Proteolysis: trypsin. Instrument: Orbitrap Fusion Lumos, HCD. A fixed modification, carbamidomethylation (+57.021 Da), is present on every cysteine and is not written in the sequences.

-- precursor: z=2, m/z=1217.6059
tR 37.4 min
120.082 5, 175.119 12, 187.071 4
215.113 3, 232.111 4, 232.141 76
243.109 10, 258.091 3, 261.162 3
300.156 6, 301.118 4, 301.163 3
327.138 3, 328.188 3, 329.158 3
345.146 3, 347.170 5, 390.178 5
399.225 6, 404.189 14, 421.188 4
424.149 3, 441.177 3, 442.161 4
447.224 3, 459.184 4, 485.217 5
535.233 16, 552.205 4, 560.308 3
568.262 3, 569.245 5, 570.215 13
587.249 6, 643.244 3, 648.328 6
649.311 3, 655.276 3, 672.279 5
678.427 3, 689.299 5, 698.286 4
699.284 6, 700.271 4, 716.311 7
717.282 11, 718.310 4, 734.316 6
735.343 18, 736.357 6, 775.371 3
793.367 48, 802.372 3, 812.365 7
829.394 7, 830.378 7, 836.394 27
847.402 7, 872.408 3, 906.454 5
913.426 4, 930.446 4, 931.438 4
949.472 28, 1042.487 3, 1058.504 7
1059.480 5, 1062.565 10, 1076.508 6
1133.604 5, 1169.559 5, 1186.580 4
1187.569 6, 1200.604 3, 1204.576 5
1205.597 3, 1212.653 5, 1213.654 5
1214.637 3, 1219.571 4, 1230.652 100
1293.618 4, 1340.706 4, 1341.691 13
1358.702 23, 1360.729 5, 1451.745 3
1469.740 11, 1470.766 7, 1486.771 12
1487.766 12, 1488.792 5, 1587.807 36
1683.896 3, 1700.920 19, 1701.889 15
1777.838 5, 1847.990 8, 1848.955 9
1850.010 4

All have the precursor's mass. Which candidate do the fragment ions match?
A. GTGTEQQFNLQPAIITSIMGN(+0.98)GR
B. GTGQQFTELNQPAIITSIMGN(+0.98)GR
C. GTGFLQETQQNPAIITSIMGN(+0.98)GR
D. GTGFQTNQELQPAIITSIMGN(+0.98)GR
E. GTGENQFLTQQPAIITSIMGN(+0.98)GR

E

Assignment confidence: confident
Labelled peaks:
m/z 175.119: y(1)
m/z 232.141: y(2)
m/z 347.170: y(3)
m/z 404.189: y(4)
m/z 535.233: y(5)
m/z 735.343: y(7)
m/z 836.394: y(8)
m/z 949.472: y(9)
m/z 1062.565: y(10)
m/z 1133.604: y(11)
m/z 1230.652: y(12)
m/z 1358.702: y(13)
m/z 1486.771: y(14)
m/z 1587.807: y(15)
m/z 1700.920: y(16)
m/z 1847.990: y(17)
m/z 345.146: b(4)
m/z 459.184: b(5)
m/z 587.249: b(6)
m/z 734.316: b(7)
m/z 847.402: b(8)
m/z 1076.508: b(10)
m/z 1204.576: b(11)
m/z 215.113: y(2)-NH3
m/z 329.158: y(3)-H2O
m/z 718.310: y(7)-NH3
m/z 1212.653: y(12)-H2O
m/z 1340.706: y(13)-H2O
m/z 1341.691: y(13)-NH3
m/z 1469.740: y(14)-NH3
m/z 1683.896: y(16)-NH3
m/z 441.177: b(5)-H2O
m/z 442.161: b(5)-NH3
m/z 570.215: b(6)-NH3
m/z 716.311: b(7)-H2O
m/z 717.282: b(7)-NH3
m/z 829.394: b(8)-H2O
m/z 830.378: b(8)-NH3
m/z 930.446: b(9)-H2O
m/z 1058.504: b(10)-H2O
m/z 1059.480: b(10)-NH3
m/z 187.071: int(GE)
m/z 243.109: int(NQ)
m/z 261.162: int(FL)
m/z 301.118: int(GEN)
m/z 390.178: int(NQF)
m/z 120.082: F immonium
m/z 1213.654: y(12)-H2O isotope
m/z 1487.766: y(14) isotope